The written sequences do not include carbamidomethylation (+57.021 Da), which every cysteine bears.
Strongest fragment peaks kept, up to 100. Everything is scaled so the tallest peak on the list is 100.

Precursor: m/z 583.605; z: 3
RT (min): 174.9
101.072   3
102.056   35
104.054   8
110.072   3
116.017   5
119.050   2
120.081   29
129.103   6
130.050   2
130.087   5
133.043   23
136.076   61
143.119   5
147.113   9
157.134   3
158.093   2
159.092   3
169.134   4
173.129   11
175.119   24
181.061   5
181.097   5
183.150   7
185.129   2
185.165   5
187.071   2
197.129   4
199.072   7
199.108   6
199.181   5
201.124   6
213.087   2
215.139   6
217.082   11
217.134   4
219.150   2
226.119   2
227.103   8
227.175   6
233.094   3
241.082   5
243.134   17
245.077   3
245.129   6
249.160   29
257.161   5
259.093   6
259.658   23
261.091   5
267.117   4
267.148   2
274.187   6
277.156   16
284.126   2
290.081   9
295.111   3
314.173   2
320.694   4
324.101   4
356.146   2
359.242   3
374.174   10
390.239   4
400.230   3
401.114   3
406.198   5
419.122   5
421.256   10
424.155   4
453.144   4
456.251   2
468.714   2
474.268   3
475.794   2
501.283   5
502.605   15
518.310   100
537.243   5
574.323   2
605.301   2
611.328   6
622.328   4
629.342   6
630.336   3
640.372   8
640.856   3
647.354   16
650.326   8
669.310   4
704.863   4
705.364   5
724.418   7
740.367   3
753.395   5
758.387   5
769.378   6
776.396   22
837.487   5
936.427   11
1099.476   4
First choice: YILEMYCEEPFVR (90%)
PTMs: only the fixed ones; Chemical formula: C80H117N17O23S2; Taxon: Homo sapiens; Residues whose order the peaks leave open: Y1-I2, E4-M5
Assigned peaks: 102.06 [Imm-E] | 104.05 [Imm-M] | 120.08 [Imm-F] | 133.04 [Imm-C(cam)] | 136.08 [Imm-Y] | 158.09 [y1-NH3] | 175.12 [y1] | 199.11 [internal EP-CO] | 199.18 [internal IL-CO] | 215.14 [internal LE-CO] | 217.13 [internal PF-CO] | 227.10 [internal EP] | 227.18 [internal IL] | 233.09 [internal EM-CO] | 241.08 [internal EE-H2O] | 243.13 [internal LE] | 245.13 [internal PF] | 249.16 [a2] | 257.16 [y2-NH3] | 259.09 [internal EE] | 259.66 [y4²⁺] | 261.09 [internal EM] | 267.12 [internal MY-CO] | 274.19 [y2] | 277.16 [b2] | 290.08 [internal CE] | 295.11 [internal MY] | 324.10 [internal YC] | 356.15 [internal EEP] | 374.17 [internal LEM] | 390.24 [b3] | 401.11 [internal CEE-H2O] | 419.12 [internal CEE] | 421.26 [y3] | 424.16 [internal EMY] | 453.14 [internal YCE] | 468.71 [y7²⁺] | 501.28 [y4-NH3] | 518.31 [y4] | 622.33 [a5] | 629.34 [y5-H2O] | 647.35 [y5] | 650.33 [b5] | 758.39 [y6-H2O] | 776.40 [y6] | 936.43 [y7]

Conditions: The sample was obtained from Homo sapiens. Sample conditions: material: colorectal tissue, microdissected cells (FFPE); clinical group: adenoma. Protease: trypsin. Fragmentation | HCD.